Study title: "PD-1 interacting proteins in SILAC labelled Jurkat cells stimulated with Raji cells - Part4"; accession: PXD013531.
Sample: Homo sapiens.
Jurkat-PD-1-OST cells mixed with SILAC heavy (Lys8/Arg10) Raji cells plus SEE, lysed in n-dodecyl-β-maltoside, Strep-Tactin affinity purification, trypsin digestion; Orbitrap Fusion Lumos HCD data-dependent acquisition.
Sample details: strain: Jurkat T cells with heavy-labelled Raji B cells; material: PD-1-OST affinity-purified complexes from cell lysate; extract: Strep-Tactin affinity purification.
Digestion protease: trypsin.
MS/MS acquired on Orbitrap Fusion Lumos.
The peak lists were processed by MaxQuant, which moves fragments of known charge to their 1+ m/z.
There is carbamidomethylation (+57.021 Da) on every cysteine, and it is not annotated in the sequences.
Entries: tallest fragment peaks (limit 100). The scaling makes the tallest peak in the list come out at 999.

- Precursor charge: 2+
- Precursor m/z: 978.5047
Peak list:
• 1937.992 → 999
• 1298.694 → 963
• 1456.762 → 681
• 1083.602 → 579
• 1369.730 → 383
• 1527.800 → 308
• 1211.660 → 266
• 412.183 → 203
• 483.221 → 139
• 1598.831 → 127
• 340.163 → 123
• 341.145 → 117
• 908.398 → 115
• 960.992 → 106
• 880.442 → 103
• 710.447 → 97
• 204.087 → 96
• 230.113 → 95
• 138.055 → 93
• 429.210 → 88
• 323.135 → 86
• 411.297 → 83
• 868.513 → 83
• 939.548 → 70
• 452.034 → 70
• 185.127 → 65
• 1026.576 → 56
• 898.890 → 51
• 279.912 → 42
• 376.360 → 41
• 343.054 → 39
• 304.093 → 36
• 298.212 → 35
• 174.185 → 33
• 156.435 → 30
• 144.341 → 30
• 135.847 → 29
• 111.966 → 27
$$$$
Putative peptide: QTQAASASQGSASAAEVLLR(+10), probability 99%
Modified residues: a heavy SILAC label on R20 | Formula: C73[13C]6H136N22[15N]4O31 | Precursor error: +0.0 ppm | Bond coverage: 15 of 19 | Species: Homo sapiens
Peak labels:
185.127 → y1 +R(+10)
298.212 → y2 +L
411.297 → y3 +L
710.447 → y6 +AEV
868.513 → y8 +SA
939.548 → y9 +A
1026.576 → y10 +S
1083.602 → y11 +G
1211.660 → y12 +Q
1298.694 → y13 +S
1369.730 → y14 +A
1456.762 → y15 +S
1527.800 → y16 +A
1598.831 → y17 +A
230.113 → b2 +QT
429.210 → b4 +QA
340.163 → b3-H2O
341.145 → b3-NH3
412.183 → b4-NH3
483.221 → b5-NH3